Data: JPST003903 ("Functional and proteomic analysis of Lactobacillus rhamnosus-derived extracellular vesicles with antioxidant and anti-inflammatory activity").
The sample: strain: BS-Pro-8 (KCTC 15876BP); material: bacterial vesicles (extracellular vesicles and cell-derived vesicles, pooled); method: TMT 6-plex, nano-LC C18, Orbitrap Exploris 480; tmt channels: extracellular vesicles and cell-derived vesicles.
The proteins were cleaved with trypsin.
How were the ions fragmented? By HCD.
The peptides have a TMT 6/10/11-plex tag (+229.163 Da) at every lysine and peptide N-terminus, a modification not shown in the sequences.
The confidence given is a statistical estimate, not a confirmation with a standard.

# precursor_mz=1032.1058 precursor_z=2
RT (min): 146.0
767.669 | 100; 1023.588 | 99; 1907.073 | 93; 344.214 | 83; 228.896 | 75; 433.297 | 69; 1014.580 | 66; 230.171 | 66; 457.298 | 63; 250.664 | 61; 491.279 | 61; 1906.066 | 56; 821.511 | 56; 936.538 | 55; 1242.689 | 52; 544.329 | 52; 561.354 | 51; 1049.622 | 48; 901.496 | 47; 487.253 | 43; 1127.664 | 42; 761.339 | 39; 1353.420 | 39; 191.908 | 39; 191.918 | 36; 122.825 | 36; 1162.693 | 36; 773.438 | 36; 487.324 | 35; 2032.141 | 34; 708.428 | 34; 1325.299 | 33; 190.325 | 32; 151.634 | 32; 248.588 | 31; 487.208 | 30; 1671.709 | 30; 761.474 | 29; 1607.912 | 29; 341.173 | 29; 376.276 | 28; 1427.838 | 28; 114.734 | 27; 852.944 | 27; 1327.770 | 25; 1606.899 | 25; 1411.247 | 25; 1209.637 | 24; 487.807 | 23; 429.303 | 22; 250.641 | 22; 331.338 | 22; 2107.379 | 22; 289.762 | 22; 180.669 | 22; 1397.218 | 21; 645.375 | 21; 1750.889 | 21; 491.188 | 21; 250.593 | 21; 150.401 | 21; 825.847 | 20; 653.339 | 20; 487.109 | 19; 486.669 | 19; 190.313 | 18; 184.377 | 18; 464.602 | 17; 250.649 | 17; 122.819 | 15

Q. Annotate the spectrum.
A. precursor-NH3(2+) at 1023.59 | b1 at 344.21 | y2 at 433.30 | b7 at 1014.58 | tag ion at 230.17 | b2 at 457.30 | y5 at 821.51 | y6 at 936.54 | b9 at 1242.69 | b3 at 544.33 | y3 at 561.35 | y7 at 1049.62 | b6 at 901.50 | b8 at 1127.66 | b5 at 773.44 | y4 at 708.43 | y12 iso1 at 1607.91 | y1 at 376.28 | y12 at 1606.90 | a2 at 429.30 | b4 at 645.38

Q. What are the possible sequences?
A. NISTQQLIDIFQGK
Match probability: 99%
Other candidates: none found

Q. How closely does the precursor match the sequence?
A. The expected m/z is 1032.0987, making the error +6.9 ppm.

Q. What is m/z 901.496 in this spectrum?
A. m/z 901.496 corresponds to b6, i.e. the first 6 residues (NISTQQ), charge 1+.

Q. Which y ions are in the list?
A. y1, y2, y3, y4, y5, y6, y7 and y12.